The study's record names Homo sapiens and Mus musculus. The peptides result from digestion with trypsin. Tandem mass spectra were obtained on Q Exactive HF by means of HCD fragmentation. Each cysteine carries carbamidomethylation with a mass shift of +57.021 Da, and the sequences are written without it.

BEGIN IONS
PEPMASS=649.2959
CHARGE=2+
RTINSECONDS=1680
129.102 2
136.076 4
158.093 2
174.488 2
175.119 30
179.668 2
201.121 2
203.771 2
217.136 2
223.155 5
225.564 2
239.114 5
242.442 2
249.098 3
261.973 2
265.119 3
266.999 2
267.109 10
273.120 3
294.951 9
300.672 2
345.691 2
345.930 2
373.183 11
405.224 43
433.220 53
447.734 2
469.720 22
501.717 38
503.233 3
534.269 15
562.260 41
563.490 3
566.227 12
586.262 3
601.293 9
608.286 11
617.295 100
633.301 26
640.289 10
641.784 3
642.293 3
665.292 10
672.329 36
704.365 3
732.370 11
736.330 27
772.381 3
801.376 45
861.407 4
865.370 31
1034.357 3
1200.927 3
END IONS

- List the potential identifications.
  [Gln->pyro-Glu]-QALHEAVEM[Oxidation]DR
Confidence in the match: very high

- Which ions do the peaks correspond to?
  {"617.30": "p-64^2+", "433.22": "b4", "801.38": "y7-64", "405.22": "a4", "562.26": "b5", "501.72": "y8^2+", "672.33": "y6-64", "865.37": "y7", "175.12": "y1", "736.33": "y6", "633.30": "b6", "469.72": "y8-64^2+", "534.27": "a5", "566.23": "y4", "373.18": "y3-64", "732.37": "b7", "640.29": "p-18^2+", "665.29": "y5", "267.11": "internal HE", "601.29": "y5-64", "239.11": "internal HE-28", "861.41": "b8", "249.10": "internal HE-18", "273.12": "y2-17", "158.09": "y1-17"}

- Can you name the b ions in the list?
  b4, b5, b6, b7 and b8.

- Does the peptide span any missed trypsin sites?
  It has none.

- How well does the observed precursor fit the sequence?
  The calculated m/z is 649.2957, so the error is +0.3 ppm.

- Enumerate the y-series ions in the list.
  y1, y4, y5, y6, y7 and y8.